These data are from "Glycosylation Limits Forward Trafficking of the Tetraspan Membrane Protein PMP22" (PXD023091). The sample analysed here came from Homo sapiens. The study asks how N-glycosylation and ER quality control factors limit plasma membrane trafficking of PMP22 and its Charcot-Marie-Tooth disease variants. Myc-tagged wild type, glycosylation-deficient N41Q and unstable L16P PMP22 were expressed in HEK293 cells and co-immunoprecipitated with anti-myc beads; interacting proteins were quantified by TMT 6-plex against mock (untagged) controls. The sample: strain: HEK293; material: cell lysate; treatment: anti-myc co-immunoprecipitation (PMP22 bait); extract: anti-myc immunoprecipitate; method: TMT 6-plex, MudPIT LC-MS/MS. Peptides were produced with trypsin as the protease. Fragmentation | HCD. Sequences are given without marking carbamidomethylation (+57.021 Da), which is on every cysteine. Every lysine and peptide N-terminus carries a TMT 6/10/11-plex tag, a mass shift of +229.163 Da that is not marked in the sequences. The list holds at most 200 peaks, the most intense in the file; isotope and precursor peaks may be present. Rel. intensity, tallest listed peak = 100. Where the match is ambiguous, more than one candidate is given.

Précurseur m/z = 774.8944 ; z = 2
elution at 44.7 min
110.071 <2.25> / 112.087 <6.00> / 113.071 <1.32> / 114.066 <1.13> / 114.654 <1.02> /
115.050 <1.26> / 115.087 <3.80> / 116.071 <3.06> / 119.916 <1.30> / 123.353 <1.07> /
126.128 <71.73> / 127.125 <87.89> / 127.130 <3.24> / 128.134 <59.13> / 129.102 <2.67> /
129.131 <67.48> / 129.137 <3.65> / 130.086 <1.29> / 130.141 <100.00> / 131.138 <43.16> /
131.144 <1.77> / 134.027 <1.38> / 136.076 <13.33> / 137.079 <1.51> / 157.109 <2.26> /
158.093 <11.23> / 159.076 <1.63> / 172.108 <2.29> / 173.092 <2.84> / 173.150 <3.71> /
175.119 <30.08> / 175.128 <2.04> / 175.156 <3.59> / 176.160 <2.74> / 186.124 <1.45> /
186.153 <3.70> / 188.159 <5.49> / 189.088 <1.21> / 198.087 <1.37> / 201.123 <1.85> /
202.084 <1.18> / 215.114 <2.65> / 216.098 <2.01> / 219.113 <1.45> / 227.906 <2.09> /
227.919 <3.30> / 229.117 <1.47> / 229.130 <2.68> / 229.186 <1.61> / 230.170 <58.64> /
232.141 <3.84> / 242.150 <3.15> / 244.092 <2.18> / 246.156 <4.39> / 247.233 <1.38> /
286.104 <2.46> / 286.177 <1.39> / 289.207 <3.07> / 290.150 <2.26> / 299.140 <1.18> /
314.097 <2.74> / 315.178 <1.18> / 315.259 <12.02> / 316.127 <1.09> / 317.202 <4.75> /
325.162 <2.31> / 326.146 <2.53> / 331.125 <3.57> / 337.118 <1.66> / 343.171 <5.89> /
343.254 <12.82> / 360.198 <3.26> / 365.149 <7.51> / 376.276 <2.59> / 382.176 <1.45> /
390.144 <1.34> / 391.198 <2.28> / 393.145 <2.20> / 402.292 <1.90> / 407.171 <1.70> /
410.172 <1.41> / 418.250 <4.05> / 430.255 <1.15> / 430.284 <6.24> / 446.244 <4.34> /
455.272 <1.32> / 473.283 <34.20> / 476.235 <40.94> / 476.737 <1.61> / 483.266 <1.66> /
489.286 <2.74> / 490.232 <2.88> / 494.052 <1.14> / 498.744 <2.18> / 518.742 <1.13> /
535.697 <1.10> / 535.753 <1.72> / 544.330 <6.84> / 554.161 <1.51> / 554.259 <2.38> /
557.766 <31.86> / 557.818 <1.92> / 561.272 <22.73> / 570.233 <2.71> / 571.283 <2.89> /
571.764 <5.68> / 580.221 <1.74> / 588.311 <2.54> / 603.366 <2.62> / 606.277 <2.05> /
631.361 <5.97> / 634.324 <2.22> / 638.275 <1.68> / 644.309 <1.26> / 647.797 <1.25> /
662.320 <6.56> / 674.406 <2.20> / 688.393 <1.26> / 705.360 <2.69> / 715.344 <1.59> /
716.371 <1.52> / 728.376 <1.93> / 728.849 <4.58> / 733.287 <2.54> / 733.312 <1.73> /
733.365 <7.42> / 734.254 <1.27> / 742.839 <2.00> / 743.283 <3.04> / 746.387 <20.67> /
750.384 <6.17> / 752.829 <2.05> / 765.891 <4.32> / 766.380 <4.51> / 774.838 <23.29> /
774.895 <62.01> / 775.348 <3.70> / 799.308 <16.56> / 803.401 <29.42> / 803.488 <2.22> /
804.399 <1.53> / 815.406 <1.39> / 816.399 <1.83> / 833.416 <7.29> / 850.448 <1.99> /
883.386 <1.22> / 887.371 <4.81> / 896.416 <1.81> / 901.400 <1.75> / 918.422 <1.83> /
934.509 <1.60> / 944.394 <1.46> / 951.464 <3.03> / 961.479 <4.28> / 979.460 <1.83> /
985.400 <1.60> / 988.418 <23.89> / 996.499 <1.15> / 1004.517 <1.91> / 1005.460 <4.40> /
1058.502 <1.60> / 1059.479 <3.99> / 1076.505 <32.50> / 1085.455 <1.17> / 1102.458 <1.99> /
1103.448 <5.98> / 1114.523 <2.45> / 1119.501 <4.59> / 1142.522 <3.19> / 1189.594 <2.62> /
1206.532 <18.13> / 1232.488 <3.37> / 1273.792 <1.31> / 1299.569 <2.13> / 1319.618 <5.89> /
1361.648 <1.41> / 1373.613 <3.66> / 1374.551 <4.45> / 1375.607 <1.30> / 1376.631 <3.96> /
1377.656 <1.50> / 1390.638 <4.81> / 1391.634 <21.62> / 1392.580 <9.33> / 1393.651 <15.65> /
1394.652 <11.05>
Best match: LSNSDSQDIQGR
Posterior probability: 99%
PTMs: only the fixed ones
Calculated mass: 1547.7743 Da
Precursor mass error: -0.0 ppm
Matched intensity: 63%
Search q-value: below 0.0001
Protein: TRAF-type zinc finger domain-containing protein 1 (TRAFD1, O14545)
Protein's organism: Homo sapiens
Measured neutral mass: 1547.774 Da
Peak annotations: immonium R-NH3 112.087, reporter 126.128, reporter 127.125, reporter 127.130, reporter 128.134, reporter 129.131, reporter 129.137, reporter 130.141, reporter 131.138, reporter 131.144, y1-H2O 157.109, y1-NH3 158.093, y1 175.119, int(SQ-H2O) 198.087, int(DI-CO) 201.123, int(SN) 202.084, y2-NH3 215.114, int(SQ) 216.098, int(DI) 229.117, whole tag 230.170, y2 232.141, int(IQ) 242.150, int(QD) 244.092, a1 315.259, int(DSQ) 331.125, y3-NH3 343.171, b1 343.254, y3 360.198, a2 402.292, b2 430.284, y4-H2O 455.272, y4 473.283, b3 544.330, y5-NH3 571.283, y5 588.311, a4 603.366, b4 631.361, y6 716.371, b5-H2O 728.376, b5 746.387, prec-H2O²⁺ 765.891, prec-NH3²⁺ 766.380, prec²⁺ 774.895, y7 803.401, y7 iso1 804.399, b6-H2O 815.406, b6-NH3 816.399, b6 833.416, y8-NH3 901.400, y8 918.422, b7 961.479, y9 1005.460, b8-H2O 1058.502, b8-NH3 1059.479, b8 1076.505, y10 1119.501, b9 1189.594, y11 1206.532